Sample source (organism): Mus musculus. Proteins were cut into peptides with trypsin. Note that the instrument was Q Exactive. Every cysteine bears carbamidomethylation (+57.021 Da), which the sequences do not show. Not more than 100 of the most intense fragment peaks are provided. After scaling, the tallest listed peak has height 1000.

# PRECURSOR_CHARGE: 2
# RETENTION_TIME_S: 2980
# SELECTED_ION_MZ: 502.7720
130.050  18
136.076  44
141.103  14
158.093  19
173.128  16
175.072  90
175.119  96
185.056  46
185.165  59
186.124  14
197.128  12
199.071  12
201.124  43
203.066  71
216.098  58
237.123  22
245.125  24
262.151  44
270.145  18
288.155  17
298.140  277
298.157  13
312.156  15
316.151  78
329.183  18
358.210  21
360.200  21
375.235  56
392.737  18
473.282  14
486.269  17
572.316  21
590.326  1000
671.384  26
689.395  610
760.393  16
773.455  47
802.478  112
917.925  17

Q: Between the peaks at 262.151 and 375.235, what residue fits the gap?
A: With a residue mass of 113.084, leucine or isoleucine (L/I) matches the gap of 113.084.

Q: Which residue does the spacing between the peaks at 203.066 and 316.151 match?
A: Observed 113.085, residue mass 113.084, matched to leucine or isoleucine (L/I).

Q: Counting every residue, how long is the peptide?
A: 9 residues long.

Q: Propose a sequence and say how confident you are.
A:
  DSLVSQLSR: firm

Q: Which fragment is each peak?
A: {"590.33": "y5", "689.40": "y6", "298.14": "b3-H2O", "802.48": "y7", "175.12": "y1", "175.07": "a2", "316.15": "b3", "203.07": "b2", "216.10": "SQ internal", "375.24": "y3", "185.06": "b2-H2O", "262.15": "y2", "201.12": "SL internal", "671.38": "y6-H2O", "245.13": "y2-NH3", "358.21": "y3-NH3", "572.32": "y5-H2O", "158.09": "y1-NH3", "329.18": "SQL internal", "392.74": "y7-H2O²⁺", "288.16": "a3", "486.27": "y4-NH3", "173.13": "SL-CO internal"}

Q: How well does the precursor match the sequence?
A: Theoretical m/z = 502.7722, thus error = -0.4 ppm.

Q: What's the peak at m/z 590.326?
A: m/z 590.326 is assigned as y5, that is, the last 5 residues (SQLSR), charge 1+.

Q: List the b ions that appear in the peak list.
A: b2 and b3.

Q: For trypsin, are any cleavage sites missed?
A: Missed sites: 0.